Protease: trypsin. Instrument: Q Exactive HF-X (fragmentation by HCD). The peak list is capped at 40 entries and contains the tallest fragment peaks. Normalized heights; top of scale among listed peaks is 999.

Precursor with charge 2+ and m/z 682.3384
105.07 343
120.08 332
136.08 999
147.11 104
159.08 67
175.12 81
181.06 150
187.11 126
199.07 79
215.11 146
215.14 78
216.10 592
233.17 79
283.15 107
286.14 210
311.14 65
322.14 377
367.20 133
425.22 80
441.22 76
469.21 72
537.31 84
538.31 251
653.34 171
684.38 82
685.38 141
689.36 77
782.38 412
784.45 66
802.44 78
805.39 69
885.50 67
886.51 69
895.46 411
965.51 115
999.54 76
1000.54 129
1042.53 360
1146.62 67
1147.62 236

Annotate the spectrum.
175.12,y1
425.22,y3
538.31,y4
653.34,y5
782.38,y6
895.46,y7
1042.53,y8
159.08,b2
322.14,b3
469.21,b4
441.22,a4
283.15,internal-YF-CO
311.14,internal-YF
120.08,F immonium
136.08,Y immonium

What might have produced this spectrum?
1. TGYFIEDIYSR | 99%

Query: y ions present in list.
y1, y3, y4, y5, y6, y7 and y8.

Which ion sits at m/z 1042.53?
Ion y8 is the peak at m/z 1042.53: the last 8 residues (FIEDIYSR), charge 1+.

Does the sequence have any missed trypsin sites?
Missed sites: 0.

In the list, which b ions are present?
b2, b3 and b4.